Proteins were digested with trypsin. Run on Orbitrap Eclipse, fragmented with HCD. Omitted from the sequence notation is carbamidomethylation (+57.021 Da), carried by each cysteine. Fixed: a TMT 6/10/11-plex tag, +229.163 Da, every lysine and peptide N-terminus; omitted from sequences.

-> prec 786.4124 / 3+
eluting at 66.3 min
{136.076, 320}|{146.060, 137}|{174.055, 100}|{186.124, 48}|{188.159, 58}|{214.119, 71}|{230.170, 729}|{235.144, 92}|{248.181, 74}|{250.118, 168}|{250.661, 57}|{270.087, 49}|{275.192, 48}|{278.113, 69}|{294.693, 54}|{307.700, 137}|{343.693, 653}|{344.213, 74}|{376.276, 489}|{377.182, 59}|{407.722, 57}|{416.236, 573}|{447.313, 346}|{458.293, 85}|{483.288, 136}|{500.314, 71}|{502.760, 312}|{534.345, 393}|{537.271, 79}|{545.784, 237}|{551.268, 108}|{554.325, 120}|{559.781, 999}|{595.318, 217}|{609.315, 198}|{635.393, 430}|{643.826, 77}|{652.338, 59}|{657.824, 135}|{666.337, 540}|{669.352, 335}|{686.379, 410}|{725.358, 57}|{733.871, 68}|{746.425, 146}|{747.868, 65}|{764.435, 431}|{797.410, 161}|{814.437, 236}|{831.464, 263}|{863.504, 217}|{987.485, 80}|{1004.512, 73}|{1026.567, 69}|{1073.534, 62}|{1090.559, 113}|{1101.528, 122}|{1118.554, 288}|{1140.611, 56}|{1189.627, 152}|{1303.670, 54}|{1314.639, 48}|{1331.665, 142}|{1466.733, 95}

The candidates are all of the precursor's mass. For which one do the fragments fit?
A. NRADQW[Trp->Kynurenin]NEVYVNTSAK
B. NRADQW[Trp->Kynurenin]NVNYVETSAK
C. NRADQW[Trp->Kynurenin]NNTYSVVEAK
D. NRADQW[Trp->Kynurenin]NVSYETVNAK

Choice B (NRADQW[Trp->Kynurenin]NVNYVETSAK).

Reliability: fairly confident
Marked peaks: 559.781 b7^2+, 230.170 tag ion, 343.693 b4^2+, 666.337 b9^2+, 376.276 y1, 764.435 y5, 635.393 y4, 686.379 b4, 534.345 y3, 447.313 y2, 669.352 b4-17, 136.076 imm Y, 502.760 b6^2+, 1118.554 b7, 814.437 b5, 863.504 y6, 609.315 b8^2+, 250.118 int NY-28, 797.410 b11^2+, 746.425 y5-18, 1331.665 b9, 483.288 b2-17, 657.824 b9-17^2+, 1101.528 b7-17, 554.325 b3-17, 1090.559 a7, 551.268 b7-17^2+, 987.485 b6-17, 344.213 b1, 1004.512 b6, 500.314 b2, 214.119 int NV, 1026.567 y7, 278.113 int NY, 747.868 b10^2+, 377.182 int VNY, 250.661 b2^2+, 407.722 b5^2+, 1140.611 y8, 1303.670 a9, 186.124 int NV-28, 1314.639 b9-17